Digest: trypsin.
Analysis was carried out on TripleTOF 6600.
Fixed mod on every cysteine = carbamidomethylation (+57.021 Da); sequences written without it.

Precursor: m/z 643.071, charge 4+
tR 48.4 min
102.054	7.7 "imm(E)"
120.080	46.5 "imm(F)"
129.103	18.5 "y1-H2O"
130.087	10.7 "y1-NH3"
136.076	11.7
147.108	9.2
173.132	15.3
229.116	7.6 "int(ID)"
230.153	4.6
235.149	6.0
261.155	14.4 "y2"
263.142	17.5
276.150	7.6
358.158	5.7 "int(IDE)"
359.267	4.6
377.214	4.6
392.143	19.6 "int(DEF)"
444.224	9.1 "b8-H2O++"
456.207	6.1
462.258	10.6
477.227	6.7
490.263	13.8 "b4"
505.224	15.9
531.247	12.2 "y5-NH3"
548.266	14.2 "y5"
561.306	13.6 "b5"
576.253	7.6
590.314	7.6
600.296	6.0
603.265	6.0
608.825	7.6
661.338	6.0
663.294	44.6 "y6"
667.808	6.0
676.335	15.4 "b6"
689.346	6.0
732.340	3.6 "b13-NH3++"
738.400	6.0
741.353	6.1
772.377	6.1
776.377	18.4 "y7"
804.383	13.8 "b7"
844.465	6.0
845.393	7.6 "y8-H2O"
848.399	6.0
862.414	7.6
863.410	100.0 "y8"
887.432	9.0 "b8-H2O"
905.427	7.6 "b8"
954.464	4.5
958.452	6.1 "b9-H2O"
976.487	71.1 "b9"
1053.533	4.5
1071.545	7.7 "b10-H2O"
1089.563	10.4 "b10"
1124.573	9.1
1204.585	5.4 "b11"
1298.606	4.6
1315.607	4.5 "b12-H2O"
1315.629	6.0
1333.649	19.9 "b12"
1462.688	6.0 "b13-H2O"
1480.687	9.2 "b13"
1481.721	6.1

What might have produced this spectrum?
KFDVADQTAIDEFIISLDGTENK (near certain)

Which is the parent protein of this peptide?
Enolase (A0A1Z5L6J9), residues 81 to 103; number of other genes with the same peptide: 1.

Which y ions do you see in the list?
y2, y5, y6, y7 and y8.

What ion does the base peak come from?
At m/z 863.410: y8, corresponding to the last 8 residues (SLDGTENK), charge 1+.